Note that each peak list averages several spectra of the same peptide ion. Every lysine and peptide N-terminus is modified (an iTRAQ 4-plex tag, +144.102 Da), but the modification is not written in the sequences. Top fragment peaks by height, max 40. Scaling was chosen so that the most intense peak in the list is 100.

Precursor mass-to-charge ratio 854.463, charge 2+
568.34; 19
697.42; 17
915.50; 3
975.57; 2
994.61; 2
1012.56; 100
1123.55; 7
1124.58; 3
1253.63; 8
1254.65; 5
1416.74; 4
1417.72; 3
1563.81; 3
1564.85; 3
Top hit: FYIQPLSPTEAAAR - highly likely, 90%
PTMs: only the fixed ones
Elemental formula: C76[13C]3H122N19[15N]O22
Monoisotopic mass: 1706.9114 Da
Share of listed intensity explained: 97%
Bonds covered: 5 of 13
Protein match: Oxygen-evolving enhancer protein 3-2, chloroplastic (PSBQ2, Q41932)
Order taken from the database: L6-R14
Marked peaks:
1012.56  y10
568.34  b3
697.42  y7-H2O
1253.63  y12
1123.55  y11-NH3
1254.65  y12 13C
1416.74  y13
1124.58  y11-NH3 13C
1417.72  y13 13C
915.50  y9
975.57  b7-H2O
994.61  y10-H2O

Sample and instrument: The material is from Arabidopsis thaliana. MS/MS fragmentation: CID. Fragments were measured at unit resolution, so match them within 0.5 m/z.